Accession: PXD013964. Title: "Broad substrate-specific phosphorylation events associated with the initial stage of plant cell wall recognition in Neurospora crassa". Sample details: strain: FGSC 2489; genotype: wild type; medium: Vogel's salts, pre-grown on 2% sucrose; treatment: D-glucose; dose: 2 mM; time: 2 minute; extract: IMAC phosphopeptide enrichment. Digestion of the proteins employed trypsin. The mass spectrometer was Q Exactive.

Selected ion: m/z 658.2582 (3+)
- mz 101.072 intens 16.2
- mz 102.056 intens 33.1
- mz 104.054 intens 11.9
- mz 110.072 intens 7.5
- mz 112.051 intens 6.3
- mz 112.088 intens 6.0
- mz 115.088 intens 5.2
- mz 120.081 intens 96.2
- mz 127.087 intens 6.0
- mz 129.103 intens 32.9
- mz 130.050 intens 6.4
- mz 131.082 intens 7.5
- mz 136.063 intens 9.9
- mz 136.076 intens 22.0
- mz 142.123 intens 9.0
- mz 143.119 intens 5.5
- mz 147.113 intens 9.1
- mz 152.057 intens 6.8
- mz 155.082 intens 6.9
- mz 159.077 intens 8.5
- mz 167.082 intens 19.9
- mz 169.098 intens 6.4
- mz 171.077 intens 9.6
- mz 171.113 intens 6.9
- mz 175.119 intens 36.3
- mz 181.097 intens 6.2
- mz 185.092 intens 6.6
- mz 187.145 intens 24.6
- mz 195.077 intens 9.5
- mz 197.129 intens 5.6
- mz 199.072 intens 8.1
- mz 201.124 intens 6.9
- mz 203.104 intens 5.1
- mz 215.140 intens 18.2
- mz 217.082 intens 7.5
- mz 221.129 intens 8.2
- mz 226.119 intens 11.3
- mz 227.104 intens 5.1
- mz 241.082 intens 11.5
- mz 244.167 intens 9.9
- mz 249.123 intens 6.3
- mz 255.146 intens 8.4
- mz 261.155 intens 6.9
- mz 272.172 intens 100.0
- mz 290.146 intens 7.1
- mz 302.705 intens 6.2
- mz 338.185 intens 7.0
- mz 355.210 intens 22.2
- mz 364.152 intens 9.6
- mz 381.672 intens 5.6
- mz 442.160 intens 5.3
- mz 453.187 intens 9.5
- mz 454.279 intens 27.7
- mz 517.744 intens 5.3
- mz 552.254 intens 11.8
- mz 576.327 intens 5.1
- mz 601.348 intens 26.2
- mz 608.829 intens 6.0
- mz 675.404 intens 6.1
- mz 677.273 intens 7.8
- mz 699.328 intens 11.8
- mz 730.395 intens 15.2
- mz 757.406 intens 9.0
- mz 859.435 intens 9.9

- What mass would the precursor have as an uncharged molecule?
  Evaluating 3 × (m/z − 1.00728) gives 1971.753 Da.

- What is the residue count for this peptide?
  Peptide length = 15 residues.

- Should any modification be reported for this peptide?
  Yes, report phosphorylation on S6 and phosphorylation on T13.

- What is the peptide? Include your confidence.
  1. ITFDDS[Phospho]EQEEFVT[Phospho]PR (95%)

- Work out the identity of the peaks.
  m/z 175.119: y1
m/z 272.172: y2
m/z 453.187: y3
m/z 552.254: y4
m/z 699.328: y5
m/z 215.140: b2
m/z 255.146: y2-NH3
m/z 355.210: y3-H3PO4
m/z 454.279: y4-H3PO4
m/z 601.348: y5-H3PO4
m/z 730.395: y6-H3PO4
m/z 859.435: y7-H3PO4
m/z 197.129: b2-H2O
m/z 187.145: a2
m/z 221.129: int(TF-CO)
m/z 249.123: int(TF)
m/z 364.152: int(TFD)
m/z 101.072: immonium Q
m/z 102.056: immonium E
m/z 112.088: immonium R-NH3
m/z 120.081: immonium F